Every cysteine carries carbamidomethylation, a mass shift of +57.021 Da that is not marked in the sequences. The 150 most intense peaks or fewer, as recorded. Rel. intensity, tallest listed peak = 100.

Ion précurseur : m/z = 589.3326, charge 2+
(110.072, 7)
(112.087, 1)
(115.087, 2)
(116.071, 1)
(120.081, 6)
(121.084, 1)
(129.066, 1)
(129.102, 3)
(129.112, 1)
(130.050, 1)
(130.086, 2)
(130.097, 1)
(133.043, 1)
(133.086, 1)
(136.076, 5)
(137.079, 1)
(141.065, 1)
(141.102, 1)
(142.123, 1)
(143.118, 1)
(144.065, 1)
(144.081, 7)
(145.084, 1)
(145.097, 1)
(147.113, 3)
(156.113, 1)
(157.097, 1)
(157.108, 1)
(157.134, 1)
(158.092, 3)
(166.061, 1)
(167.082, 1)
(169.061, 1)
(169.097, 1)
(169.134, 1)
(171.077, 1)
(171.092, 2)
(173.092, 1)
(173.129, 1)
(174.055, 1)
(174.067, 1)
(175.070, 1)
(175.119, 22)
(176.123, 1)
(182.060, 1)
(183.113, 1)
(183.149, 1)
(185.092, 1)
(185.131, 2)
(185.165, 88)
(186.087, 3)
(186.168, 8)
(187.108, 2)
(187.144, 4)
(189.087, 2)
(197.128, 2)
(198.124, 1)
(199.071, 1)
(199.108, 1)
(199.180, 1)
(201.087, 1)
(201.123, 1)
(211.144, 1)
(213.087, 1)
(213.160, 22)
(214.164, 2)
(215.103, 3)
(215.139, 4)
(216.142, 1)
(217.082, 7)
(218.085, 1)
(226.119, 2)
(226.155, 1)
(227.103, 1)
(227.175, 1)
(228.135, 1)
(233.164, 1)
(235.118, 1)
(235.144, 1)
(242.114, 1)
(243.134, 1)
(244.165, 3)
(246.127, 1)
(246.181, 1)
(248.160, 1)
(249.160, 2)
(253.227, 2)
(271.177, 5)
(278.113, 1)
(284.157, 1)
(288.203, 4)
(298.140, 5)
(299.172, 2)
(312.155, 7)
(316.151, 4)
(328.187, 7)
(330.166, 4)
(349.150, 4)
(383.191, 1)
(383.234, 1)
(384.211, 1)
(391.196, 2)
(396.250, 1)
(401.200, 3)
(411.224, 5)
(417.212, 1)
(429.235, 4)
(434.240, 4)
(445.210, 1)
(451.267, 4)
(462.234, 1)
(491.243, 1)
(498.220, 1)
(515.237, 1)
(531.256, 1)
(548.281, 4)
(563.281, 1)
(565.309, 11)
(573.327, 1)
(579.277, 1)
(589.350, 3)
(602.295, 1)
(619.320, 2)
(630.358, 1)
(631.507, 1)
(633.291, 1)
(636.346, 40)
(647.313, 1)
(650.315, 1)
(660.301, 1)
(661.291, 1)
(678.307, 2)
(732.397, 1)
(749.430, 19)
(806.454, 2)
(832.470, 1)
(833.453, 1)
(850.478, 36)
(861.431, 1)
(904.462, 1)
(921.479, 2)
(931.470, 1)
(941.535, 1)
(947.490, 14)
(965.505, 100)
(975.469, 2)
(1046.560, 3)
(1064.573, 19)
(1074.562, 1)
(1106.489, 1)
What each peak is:
y1 175.119
y2 288.203
y3 451.267
y4 565.309
y5 636.346
y6 749.430
y7 850.478
y8 965.505
y9 1064.573
b2 213.160
b3 328.187
b4 429.235
y1-H2O 157.108
y1-NH3 158.092
y2-NH3 271.177
y3-NH3 434.240
y4-NH3 548.281
y5-NH3 619.320
y6-NH3 732.397
y7-H2O 832.470
y7-NH3 833.453
y8-H2O 947.490
y9-H2O 1046.560
b4-H2O 411.224
a2 185.165
internal AN 186.087
internal VD-CO 187.108
internal TL-CO 187.144
internal DT-CO 189.087
internal TL-H2O 197.128
internal DT-H2O 199.071
internal VD 215.103
internal TL 215.139
internal DT 217.082
internal NY 278.113
internal VDT-H2O 298.140
internal LAN 299.172
internal DTL-H2O 312.155
internal VDT 316.151
internal DTL 330.166
internal ANY 349.150
internal NYL 391.196
internal DTLA 401.200
internal LANY 462.234
R-NH3 immonium 112.087
R immonium 129.112
Y immonium 136.076
Y immonium isotope 137.079
y1 isotope 176.123
a2 isotope 186.168
b2 isotope 214.164
internal TL isotope 216.142
internal DT isotope 218.085
What it could be:
- IVDTLANYLR (very high)
Formula: C53H88N14O16 | Monoisotopic mass: 1176.6503 Da | Explained intensity: 82% | Cleavages seen: 9 of 9 | Stretches of unproven order: none

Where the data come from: Organisms in this study: Spodoptera frugiperda and Trichoplusia ni. The proteins were cleaved with trypsin. The peak lists were processed by MaxQuant, which moves fragments of known charge to their 1+ m/z.